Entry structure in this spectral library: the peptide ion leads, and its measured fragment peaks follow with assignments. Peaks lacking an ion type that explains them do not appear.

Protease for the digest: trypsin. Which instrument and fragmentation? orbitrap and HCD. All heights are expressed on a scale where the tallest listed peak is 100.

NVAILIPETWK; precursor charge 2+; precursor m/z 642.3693
129.102	16	y1-H2O
130.086	5	y1-NH3
147.113	9	y1
157.133	10	internal-AI-CO
159.091	14	W immonium
171.112	3	internal-VA
185.128	16	internal-AI
186.123	100	a2
197.092	3	b2-NH3
199.107	3	internal-PE-CO
199.180	7	internal-IL-CO
214.118	62	b2
227.102	12	internal-PE
227.175	7	internal-IL
257.160	3	a3
260.139	4	internal-TW-CO
267.146	2	b3-H2O
268.129	5	b3-NH3
285.155	39	b3
288.134	5	internal-TW
298.212	19	internal-AIL
310.139	7	internal-PET-H2O
328.150	24	internal-PET
333.192	13	y2
398.240	8	b4
434.239	17	y3
441.234	2	internal-IPET
514.229	5	internal-PETW
563.283	4	y4
660.334	81	y5
773.418	14	y6
886.502	9	y7
999.587	5	y8
1070.623	7	y9
Probability: 99%

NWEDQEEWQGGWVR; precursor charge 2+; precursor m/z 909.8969
101.071	10	Q immonium
102.055	9	E immonium
159.092	59	W immonium
175.120	42	y1
216.101	6	internal-DQ-CO
240.099	19	internal-QE-H2O
244.094	10	internal-DQ
257.163	4	y2-NH3
258.110	4	internal-QE
273.136	100	a2
274.190	6	y2
283.123	5	b2-H2O
284.105	16	b2-NH3
298.120	6	internal-WE-H2O
301.132	35	b2
316.129	4	internal-WE
373.137	5	internal-EDQ
430.174	13	b3
502.178	4	internal-EDQE
517.291	8	y4
574.313	35	y5
685.344	8	y6-NH3
702.370	33	y6
888.452	38	y7
999.486	4	y8-H2O
1017.495	35	y8
1128.532	5	y9-H2O
1146.539	31	y9
1257.575	16	y10-NH3
1274.595	24	y10
1372.587	5	y11-NH3
1389.624	47	y11
1500.652	9	y12-H2O
1501.654	10	y12-NH3
1518.669	50	y12
Probability: 99%

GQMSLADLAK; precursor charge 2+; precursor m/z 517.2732
101.071	5	Q immonium
104.053	15	M immonium
129.103	32	y1-H2O
130.087	15	y1-NH3
147.114	30	y1
157.134	3	internal-LA-CO
158.093	12	a2
169.062	63	b2-NH3
185.130	5	internal-LA
186.088	100	b2
191.086	4	internal-MS-CO
200.141	5	y2-H2O
201.072	3	internal-MS-H2O
201.125	24	y2-NH3
218.151	34	y2
219.081	10	internal-MS
229.119	7	internal-DL
254.151	8	internal-SLA-H2O
272.161	8	internal-SLA
300.157	36	internal-LAD
314.154	11	internal-MSL-H2O
317.129	3	b3
331.236	23	y3
332.166	7	internal-MSL
371.196	5	internal-ADLA
387.190	27	internal-SLAD
446.264	19	y4
500.276	7	y5-NH3
630.386	16	y6
717.419	43	y7
848.459	25	y8
Probability: 99%

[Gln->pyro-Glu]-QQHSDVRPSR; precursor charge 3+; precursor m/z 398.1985
101.071	3	Q immonium
110.072	48	H immonium
112.087	6	R-NH3 immonium
158.093	4	y1-NH3
175.120	13	y1
212.104	6	a2
225.100	3	internal-HS
240.099	4	b2
256.178	2	internal-VR
258.158	2	y4^2
298.687	2	y5-H2O^2
299.177	2	y5-NH3^2
307.692	100	y5^2
318.503	6	y8^3
322.116	2	internal-HSD-H2O
340.126	7	internal-HSD
342.178	3	y3-NH3
349.163	4	a3
359.206	24	y3
360.131	3	b3-NH3
365.206	4	y6^2
377.159	7	b3
392.527	3	precursor-NH3^3
408.721	27	y7^2
464.190	3	b4
468.246	3	y8-H2O^2
468.741	4	y8-NH3^2
477.251	15	y8^2
498.281	6	y4-NH3
532.768	3	y9-NH3^2
561.208	3	b5-H2O
562.192	4	b5-NH3
579.218	10	b5
597.351	3	y5-NH3
799.413	2	y7-NH3
Probability: 99%

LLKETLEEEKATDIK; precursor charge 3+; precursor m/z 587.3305
102.055	11	E immonium
129.103	100	y1-H2O
130.087	19	y1-NH3
147.114	39	y1
199.182	28	a2
227.177	4	b2
242.188	8	y2-H2O
260.198	34	y2
288.120	3	internal-ATD
371.231	3	internal-LKE
416.217	3	internal-KATD
472.280	3	internal-LKET
476.275	5	y4
547.313	9	y5
675.408	5	y6
694.356	4	y12-H2O^2
703.366	4	y12^2
767.409	5	y13^2
804.450	5	y7
933.495	6	y8
1062.539	8	y9
1175.628	3	y10
1276.669	4	y11
1405.725	3	y12
Probability: 99%